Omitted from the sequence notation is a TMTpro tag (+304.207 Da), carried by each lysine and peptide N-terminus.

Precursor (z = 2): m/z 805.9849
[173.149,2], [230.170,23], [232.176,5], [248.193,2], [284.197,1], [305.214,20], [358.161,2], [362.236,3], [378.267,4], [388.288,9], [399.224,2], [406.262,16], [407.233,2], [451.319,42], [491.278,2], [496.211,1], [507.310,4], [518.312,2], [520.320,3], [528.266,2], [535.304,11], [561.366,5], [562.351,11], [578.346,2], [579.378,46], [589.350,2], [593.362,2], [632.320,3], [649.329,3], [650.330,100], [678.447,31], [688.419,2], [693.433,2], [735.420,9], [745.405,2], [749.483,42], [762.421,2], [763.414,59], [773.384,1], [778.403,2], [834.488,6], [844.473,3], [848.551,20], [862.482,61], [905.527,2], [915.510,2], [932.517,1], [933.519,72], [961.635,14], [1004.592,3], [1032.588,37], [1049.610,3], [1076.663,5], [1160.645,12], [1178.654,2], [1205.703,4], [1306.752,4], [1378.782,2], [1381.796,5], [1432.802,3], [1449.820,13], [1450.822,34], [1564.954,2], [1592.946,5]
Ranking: {"TEDIVAVQK": 0.99}
Mods: only the fixed ones; Calculated mass: 1609.9536 Da; Explained intensity: 82%; Cleavages seen: 8 of 8; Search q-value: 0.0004; From protein: Neprilysin (Mme, Q61391); Protein positions: 127-135; Order taken from the database: none
Assignments:
284.197 internal-IVA
305.214 tag ion
358.161 internal-EDI
378.267 a1
399.224 internal-DIVA
406.262 b1
451.319 y1
507.310 a2
535.304 b2
561.366 y2-H2O
562.351 y2-NH3
579.378 y2
632.320 b3-H2O
650.330 b3
678.447 y3
735.420 a4
745.405 b4-H2O
749.483 y4
763.414 b4
834.488 a5
844.473 b5-H2O
848.551 y5
862.482 b5
905.527 a6
915.510 b6-H2O
933.519 b6
961.635 y6
1004.592 a7
1032.588 b7
1076.663 y7
1160.645 b8
1205.703 y8

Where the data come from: The sample originates from Mus musculus. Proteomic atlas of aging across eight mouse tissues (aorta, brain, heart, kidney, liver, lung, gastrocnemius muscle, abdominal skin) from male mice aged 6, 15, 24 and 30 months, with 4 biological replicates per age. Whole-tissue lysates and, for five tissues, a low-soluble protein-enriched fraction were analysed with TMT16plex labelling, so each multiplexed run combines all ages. Recorded for this sample: strain: C57BL/6J; genotype: wild type; mixed in run: ages 6, 15, 24 and 30 months. The proteins were cleaved with trypsin. Instrument | Orbitrap Fusion Lumos.